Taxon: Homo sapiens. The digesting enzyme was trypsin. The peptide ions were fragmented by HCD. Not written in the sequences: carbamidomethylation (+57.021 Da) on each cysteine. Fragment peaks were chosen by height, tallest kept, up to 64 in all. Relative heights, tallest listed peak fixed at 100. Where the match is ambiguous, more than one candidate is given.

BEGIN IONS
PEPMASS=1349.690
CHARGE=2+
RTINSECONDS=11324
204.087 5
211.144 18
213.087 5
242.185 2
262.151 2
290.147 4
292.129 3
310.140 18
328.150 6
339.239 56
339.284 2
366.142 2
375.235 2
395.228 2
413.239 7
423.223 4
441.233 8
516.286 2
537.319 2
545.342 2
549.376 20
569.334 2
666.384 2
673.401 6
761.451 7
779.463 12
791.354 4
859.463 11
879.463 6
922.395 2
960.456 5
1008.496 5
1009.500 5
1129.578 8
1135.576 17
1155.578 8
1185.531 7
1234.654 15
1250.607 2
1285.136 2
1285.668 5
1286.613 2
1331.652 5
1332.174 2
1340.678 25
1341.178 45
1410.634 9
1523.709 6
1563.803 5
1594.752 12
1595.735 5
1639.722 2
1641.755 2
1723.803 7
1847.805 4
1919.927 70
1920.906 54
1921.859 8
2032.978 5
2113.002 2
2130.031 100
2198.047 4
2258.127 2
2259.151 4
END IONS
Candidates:
#1 ETPLKPIPVEALCDFEGEQGLISR 99%
PTMs: only the fixed ones | Elemental formula: C119H192N30O39S | Theoretical neutral mass: 2697.3684 Da | Backbone bonds with an ion: 17 of 23 | Source protein: Periplakin (PPL, O60437) | Protein positions: 396-419 | Taxon: Homo sapiens | Order not shown by the fragments: E1-T2, P8-V9, F15-E16, G17-E18, G20-L21, S23-R24
What each peak is:
y2: 262.151
y3: 375.235
y5: 545.342
y6: 673.401
y8: 859.463
y10: 1135.576
y11: 1250.607
y12: 1410.634
y13: 1523.709
y14: 1594.752
y15: 1723.803
y17: 1919.927
y17++: 960.456
y18: 2032.978
y19: 2130.031
y20: 2258.127
y20++: 1129.578
y22++: 1234.654
b3: 328.150
b4: 441.233
b5: 569.334
b6: 666.384
b7: 779.463
b14: 1563.803
y18-NH3++: 1008.496
y19-NH3: 2113.002
b2-H2O: 213.087
b3-H2O: 310.140
b4-H2O: 423.223
b7-H2O: 761.451
a4: 413.239
parent-H2O++: 1340.678
parent-NH3++: 1341.178
int(PL): 211.144
int(LK): 242.185
int(PLK): 339.239
int(PLKPI): 549.376